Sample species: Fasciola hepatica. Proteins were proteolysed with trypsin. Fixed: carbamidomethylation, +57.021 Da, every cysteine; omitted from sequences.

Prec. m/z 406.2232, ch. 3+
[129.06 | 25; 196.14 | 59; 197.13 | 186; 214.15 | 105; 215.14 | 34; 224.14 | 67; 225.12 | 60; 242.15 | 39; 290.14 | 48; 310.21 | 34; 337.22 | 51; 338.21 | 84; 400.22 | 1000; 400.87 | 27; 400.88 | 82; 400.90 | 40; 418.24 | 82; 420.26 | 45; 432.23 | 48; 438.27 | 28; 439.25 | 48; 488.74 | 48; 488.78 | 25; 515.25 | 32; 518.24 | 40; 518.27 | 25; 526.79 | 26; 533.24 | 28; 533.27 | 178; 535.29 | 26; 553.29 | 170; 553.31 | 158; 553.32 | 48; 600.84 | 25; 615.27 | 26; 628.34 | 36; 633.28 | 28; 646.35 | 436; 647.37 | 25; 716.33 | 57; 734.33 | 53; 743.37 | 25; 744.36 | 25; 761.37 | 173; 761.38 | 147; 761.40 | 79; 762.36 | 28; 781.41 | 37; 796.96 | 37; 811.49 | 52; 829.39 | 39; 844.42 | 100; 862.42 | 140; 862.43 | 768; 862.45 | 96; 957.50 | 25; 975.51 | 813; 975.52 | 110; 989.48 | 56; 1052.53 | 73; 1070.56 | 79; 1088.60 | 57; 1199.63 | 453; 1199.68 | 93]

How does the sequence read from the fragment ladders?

The neutral mass of the precursor (m/z 406.2232, 3+) is 1215.648 Da.

Reading the y ions from the C-terminus, with water plus a proton (19.018) as the start:
y ion 418.24: +399.22 = a gap, not read here
y ion 533.27: +115.03 = D
y ion 646.35: +113.08 = L/I
y ion 761.38: +115.03 = D
y ion 862.43: +101.05 = T
y ion 975.51: +113.08 = L/I
y ion 1088.60: +113.09 = L/I
Gap between the last y ion and the whole peptide (MH+): 128.06 = Q

Start at 1.007 (a proton) and follow the b series from the N-terminus:
b2 242.15: +241.14 = a gap that could be L/I + Q
b ion 1070.56: +828.41 = a gap, not read here
MH+ - H2O - last b ion: 128.08 = K

Between the cleavages of b 1070.56 and y 418.24, by the precursor mass: 271.14 = a gap that could be D + R

Result: QLLTDLD[gap 271.14]K, incomplete where a mass is shown. Each L may be isoleucine.

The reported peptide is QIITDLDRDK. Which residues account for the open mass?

271.14 Da is RD, whose residues add up to 271.128.
Its calculated mass is 1215.646 Da, and the precursor gives 1215.648.

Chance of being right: 99%
Peak assignments:
| m/z | ion |
|---|---|
| 418.24 | y3 |
| 533.27 | y4 |
| 646.35 | y5 |
| 761.38 | y6 |
| 862.43 | y7 |
| 975.51 | y8 |
| 1088.60 | y9 |
| 242.15 | b2 |
| 1070.56 | b9 |
| 515.25 | y4-18 |
| 628.34 | y5-18 |
| 743.37 | y6-18 |
| 744.36 | y6-17 |
| 844.42 | y7-18 |
| 957.50 | y8-18 |
| 224.14 | b2-18 |
| 225.12 | b2-17 |
| 337.22 | b3-18 |
| 338.21 | b3-17 |
| 438.27 | b4-18 |
| 439.25 | b4-17 |
| 553.31 | b5-18 |
| 781.41 | b7-18 |
| 1052.53 | b9-18 |
| 214.15 | a2 |
| 400.22 | precursor-18^3+ |